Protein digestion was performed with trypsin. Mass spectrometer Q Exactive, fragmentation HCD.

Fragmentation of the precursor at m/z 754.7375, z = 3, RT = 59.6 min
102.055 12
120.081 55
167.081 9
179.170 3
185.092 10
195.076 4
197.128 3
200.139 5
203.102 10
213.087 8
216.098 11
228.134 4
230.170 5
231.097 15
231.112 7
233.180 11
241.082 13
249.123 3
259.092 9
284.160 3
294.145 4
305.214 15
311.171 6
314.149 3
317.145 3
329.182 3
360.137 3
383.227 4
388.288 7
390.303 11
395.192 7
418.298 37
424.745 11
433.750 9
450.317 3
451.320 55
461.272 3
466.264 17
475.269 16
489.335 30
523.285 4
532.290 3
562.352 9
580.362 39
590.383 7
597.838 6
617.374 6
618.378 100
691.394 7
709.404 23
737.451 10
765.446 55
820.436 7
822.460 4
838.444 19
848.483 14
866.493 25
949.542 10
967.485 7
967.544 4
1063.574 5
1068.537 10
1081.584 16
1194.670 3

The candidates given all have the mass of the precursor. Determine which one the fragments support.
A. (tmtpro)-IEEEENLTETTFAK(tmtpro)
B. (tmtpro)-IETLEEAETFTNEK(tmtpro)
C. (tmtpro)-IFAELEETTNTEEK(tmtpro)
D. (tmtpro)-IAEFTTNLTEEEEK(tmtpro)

D
Count of matched b and y ions: 2 for A, 3 for B, 5 for C and 14 for D.

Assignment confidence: high, 99%
Fragment ions: b3 (618.378) | b4 (765.446) | imm. F (120.081) | y1 (451.320) | y2 (580.362) | b1 (418.298) | b2 (489.335) | b5 (866.493) | y3 (709.404) | y4 (838.444) | b7 (1081.584) | cleaved tag (305.214) | internal TE (231.097) | b5-H2O (848.483) | internal EE-H2O (241.082) | imm. E (102.055) | a1 (390.303) | internal TN (216.098) | internal TT (203.102) | y6 (1068.537) | a4 (737.451) | internal TT-H2O (185.092) | y2-H2O (562.352) | internal EE (259.092) | internal TE-H2O (213.087) | y3-H2O (691.394) | y5 (967.485) | internal FT-H2O (231.112) | y4-H2O (820.436) | a3 (590.383) | internal TNL-H2O (311.171) | internal NL-CO (200.139) | b7-H2O (1063.574) | internal NL (228.134) | b6 (967.544) | internal FT (249.123) | b8 (1194.670) | internal TTN (317.145) | internal TEE (360.137) | internal TNL (329.182)